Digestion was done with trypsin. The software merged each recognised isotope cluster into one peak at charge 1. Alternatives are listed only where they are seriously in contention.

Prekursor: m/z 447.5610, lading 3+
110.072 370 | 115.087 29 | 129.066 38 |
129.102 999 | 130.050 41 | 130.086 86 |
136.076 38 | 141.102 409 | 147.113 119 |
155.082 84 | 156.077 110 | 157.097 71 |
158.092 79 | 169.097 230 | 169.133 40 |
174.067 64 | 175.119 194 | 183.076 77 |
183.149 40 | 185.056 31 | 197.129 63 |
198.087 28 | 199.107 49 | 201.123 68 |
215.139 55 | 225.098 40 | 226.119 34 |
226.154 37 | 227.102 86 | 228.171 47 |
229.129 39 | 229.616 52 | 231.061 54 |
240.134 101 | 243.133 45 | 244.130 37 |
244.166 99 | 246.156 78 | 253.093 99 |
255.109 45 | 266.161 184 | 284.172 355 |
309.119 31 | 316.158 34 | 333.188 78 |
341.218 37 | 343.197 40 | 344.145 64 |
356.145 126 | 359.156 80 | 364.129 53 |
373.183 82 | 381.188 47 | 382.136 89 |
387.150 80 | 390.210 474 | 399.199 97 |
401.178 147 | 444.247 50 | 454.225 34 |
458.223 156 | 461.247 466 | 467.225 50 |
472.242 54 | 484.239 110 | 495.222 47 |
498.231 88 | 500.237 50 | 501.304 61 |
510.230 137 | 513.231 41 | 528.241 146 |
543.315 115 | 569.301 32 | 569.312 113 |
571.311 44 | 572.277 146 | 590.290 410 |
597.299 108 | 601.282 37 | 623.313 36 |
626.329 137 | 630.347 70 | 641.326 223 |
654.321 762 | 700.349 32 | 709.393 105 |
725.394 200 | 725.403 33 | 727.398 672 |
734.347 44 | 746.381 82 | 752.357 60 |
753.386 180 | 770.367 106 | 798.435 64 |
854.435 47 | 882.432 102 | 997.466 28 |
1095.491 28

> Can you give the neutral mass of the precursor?
1339.661 Da, which is the difference m/z − 1.00728 multiplied by 3.

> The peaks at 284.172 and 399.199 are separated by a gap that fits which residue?
With a residue mass of 115.027, aspartate (D) matches the gap of 115.027.

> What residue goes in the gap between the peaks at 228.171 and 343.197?
Difference 115.026, in line with aspartate (D) (residue mass 115.027).

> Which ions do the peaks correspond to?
{"147.113": "y1", "284.172": "y2", "399.199": "y3", "528.241": "y4", "641.326": "y5", "770.367": "y6", "228.171": "b2", "343.197": "b3", "458.223": "b4", "229.616": "b4^2", "571.311": "b5", "700.349": "b6", "129.102": "y1-H2O", "130.086": "y1-NH3", "266.161": "y2-H2O", "381.188": "y3-H2O", "510.230": "y4-H2O", "623.313": "y5-H2O", "752.357": "y6-H2O", "1095.491": "y9-H2O", "543.315": "a5", "110.072": "immonium H"}

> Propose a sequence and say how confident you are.
1. VKDDIELEDHK | high

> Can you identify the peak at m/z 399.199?
m/z 399.199 is identified as y3, representing the last 3 residues (DHK), charge 1+.

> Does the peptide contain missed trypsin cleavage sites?
The chain stayed uncut after K2, which makes 1.

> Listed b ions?
b2, b3, b4, b5 and b6.